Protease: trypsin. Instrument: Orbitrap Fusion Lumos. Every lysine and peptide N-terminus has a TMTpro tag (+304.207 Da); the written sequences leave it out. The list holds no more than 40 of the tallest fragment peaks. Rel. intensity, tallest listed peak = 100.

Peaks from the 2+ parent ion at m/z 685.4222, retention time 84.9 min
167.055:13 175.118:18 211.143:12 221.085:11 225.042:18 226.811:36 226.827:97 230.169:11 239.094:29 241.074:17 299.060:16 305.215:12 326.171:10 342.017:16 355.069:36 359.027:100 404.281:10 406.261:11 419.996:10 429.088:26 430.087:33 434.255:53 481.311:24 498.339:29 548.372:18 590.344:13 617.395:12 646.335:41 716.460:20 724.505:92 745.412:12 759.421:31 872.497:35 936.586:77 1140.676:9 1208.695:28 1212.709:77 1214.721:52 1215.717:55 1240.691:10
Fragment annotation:
- 724.505: y(6)
- 936.586: y(8)
- 434.255: b(1)
- 646.335: b(3)
- 872.497: b(5)
- 759.421: b(4)
- 498.339: y(4)
- 481.311: y(4)-NH3
- 175.118: y(1)
- 305.215: intact tag
- 406.261: a(1)
- 326.171: int PDL
Match: Q(deam)PDLIPLLR
Confidence in the match: 0.99
PTMs: deamidation on Q1
Monoisotopic mass: 1368.8301 Da
Bond coverage: 5 of 8
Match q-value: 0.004